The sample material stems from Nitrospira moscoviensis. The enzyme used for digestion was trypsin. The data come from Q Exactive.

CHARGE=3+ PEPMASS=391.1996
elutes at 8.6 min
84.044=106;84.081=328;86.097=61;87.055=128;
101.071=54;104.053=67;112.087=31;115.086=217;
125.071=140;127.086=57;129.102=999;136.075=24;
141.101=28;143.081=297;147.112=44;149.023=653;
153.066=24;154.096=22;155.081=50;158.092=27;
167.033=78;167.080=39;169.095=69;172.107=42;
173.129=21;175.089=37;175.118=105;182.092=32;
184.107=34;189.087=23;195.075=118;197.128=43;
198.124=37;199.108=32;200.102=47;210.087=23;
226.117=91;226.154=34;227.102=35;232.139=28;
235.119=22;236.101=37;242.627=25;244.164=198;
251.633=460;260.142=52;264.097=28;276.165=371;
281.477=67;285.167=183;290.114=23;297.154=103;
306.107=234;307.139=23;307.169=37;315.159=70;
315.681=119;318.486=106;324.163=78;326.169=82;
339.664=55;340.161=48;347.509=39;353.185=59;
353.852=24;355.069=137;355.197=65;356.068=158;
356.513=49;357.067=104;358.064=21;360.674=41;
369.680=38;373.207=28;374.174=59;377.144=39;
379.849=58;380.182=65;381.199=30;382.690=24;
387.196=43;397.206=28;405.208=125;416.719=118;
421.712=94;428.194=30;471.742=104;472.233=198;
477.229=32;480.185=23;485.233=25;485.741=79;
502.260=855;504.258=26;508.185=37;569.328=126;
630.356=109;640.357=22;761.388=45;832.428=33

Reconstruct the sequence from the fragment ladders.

The precursor at m/z 391.1996, charge 3+, has a neutral mass of 1170.577 Da.

For the y series, read from the C-terminus and start from water plus a proton (19.018):
y1 175.118: +156.100 = R
y2 276.165: +101.047 = T
y3 405.208: +129.043 = E
y4 502.260: +97.052 = P
y5 630.356: +128.096 = K
y6 761.388: +131.032 = M
y7 832.428: +71.040 = A
How far from the last y ion to MH+? 339.16 = an unresolved gap

From these steps alone: {339.16}AMKPETR.

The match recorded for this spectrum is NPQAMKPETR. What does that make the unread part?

339.16: NPQ, 339.154 by calculation
Peptide mass: 1170.582 Da (calculated).

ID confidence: 0.99
Matched peaks: 84.04: immonium E-H2O, 84.08: immonium K-NH3, 87.06: a1, 101.07: immonium Q, 104.05: immonium M, 112.09: immonium R-NH3, 158.09: y1-NH3, 175.12: y1, 184.11: a2, 195.08: b2-NH3, 242.63: y4-H2O^2, 251.63: y4^2, 276.17: y2, 297.15: int PQA, 307.17: y5-NH3^2, 315.68: y5^2, 340.16: b3, 353.19: y9^3, 355.20: int KPE, 381.20: y6^2, 387.20: y3-H2O, 405.21: y3, 416.72: y7^2, 428.19: int PQAM, 471.74: y8-H2O^2, 472.23: y8-NH3^2, 485.23: y4-NH3, 502.26: y4, 630.36: y5, 761.39: y6, 832.43: y7